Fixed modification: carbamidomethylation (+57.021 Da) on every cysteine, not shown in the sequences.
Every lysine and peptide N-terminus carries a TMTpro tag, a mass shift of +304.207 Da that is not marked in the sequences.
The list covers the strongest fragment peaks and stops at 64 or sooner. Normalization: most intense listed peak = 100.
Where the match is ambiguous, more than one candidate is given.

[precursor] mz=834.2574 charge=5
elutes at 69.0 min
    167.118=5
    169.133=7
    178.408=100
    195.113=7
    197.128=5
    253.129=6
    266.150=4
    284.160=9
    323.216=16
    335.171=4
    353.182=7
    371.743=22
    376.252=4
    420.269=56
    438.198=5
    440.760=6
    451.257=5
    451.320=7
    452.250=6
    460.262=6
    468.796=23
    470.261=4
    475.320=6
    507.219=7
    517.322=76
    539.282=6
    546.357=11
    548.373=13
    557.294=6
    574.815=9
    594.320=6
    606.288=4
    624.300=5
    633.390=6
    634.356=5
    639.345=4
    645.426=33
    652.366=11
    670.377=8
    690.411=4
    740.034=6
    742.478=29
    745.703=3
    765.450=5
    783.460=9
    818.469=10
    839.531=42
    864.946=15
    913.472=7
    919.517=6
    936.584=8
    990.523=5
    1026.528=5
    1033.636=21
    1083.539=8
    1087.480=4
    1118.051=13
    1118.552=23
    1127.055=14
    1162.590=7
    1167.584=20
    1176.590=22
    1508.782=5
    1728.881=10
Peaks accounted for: 451.32 (y1+ +K), 548.37 (y2+ +P), 645.43 (y3+ +P), 323.22 (y3++), 742.48 (y4+ +P), 371.74 (y4++), 839.53 (y5+ +P), 420.27 (y5++), 936.58 (y6+ +P), 468.80 (y6++), 1033.64 (y7+ +P), 517.32 (y7++), 376.25 (b1+ +A), 475.32 (b2+ +V), 546.36 (b3+ +A), 633.39 (b4+ +S), 690.41 (b5+ +G), 818.47 (b6+ +Q), 919.52 (b7+ +T), 1728.88 (b15+), 864.95 (b15++), 913.47 (b16++ +P), 1083.54 (b19++ +PQD), 1127.06 (b20++ +S), 1176.59 (b21++ +V), 1118.05 (b20-H2O++), 1118.55 (b20-NH3++), 1167.58 (b21-H2O++), 167.12 (internal PP-CO), 169.13 (internal VP-CO), 195.11 (internal PP), 197.13 (internal VP), 266.15 (internal SVP-H2O), 284.16 (internal SVP), 438.20 (internal DPPQ), 470.26 (internal PVSSV), 557.29 (internal PVSSVS), 624.30 (internal PPQDSV)
Potential peptides: {"AVASGQTQTGAVTHDPPQDSVPVSSVSLIPPPPPPK": "99%"}
Mods: only the fixed ones
Elemental formula: C173[13C]14H302N44[15N]4O58
Error: -0.1 ppm
Bonds covered: 19 of 35
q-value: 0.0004
Organism: Homo sapiens
Measured neutral mass: 4166.251 Da
Stretches of unproven order: Q8-D15, P17-D19, P22-I29

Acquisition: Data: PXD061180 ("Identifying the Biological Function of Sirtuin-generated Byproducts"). The biological material was derived from Homo sapiens. Sample details: strain: HCT116; material: cell lysate; extract: soluble fraction after 48-58 °C heat gradient; multiplexed treatments: water control, O-acetyl-ADP-ribose, ADP-ribose, nicotinamide, NAD, AMP (1 mM each). Proteins were digested with trypsin. Spectra were acquired by HCD fragmentation; the instrument was Orbitrap Fusion Lumos.